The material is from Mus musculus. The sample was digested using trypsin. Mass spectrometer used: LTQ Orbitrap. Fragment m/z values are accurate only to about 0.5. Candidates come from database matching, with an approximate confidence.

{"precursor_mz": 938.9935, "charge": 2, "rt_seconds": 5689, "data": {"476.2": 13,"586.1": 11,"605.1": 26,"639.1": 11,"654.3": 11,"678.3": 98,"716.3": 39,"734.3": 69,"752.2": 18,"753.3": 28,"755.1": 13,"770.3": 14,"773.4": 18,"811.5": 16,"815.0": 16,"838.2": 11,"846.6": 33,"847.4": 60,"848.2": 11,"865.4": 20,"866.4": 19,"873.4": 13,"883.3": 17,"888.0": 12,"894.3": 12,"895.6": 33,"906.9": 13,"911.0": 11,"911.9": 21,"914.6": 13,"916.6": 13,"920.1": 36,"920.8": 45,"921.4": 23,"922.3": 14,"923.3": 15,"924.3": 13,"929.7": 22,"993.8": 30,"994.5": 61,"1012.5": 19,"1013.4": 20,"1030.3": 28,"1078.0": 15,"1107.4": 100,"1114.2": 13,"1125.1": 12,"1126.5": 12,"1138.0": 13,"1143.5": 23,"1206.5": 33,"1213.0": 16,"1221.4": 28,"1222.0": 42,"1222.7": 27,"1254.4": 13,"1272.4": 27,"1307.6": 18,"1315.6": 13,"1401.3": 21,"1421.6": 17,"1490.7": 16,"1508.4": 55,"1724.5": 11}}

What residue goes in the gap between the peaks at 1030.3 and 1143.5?
Spacing 113.2 -> leucine or isoleucine (L/I), residue mass 113.1.

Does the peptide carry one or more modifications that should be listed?
Reportable modification: yes; carbamidomethylation on C15 and a heavy SILAC label on K16.

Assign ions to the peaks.
y3 476.2; y4 605.1; y5 734.3; y6 847.4; y7 994.5; y8 1107.4; y9 1206.5; y10 1307.6; y11 1421.6; y12 1508.4; y13^2 811.5; y14^2 846.6; b8 770.3; b9 883.3; b10 1030.3; b11 1143.5; b12 1272.4; y12-H2O 1490.7; b8-H2O 752.2; b8-NH3 753.3; b9-H2O 865.4; b10-H2O 1012.5; b10-NH3 1013.4; b11-NH3 1126.5; b7-NH3 or y10^2 654.3; prec-H2O^2 929.7; y6 iso1 848.2

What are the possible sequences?
  LAAISNTVLFLEEYC[Carbamidomethyl]K[Label:13C(6)] 0.99

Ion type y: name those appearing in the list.
y3, y4, y5, y6, y7, y8, y9, y10, y11, y12, y13 and y14.

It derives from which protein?
Tripartite motif-containing protein 16 (Trim16, Q99PP9), residues 264 to 279.

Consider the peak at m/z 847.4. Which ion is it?
The ion observed at m/z 847.4 is y6. It represents the last 6 residues (LEEYCK), charge 1+.

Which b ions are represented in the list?
b8, b9, b10, b11 and b12.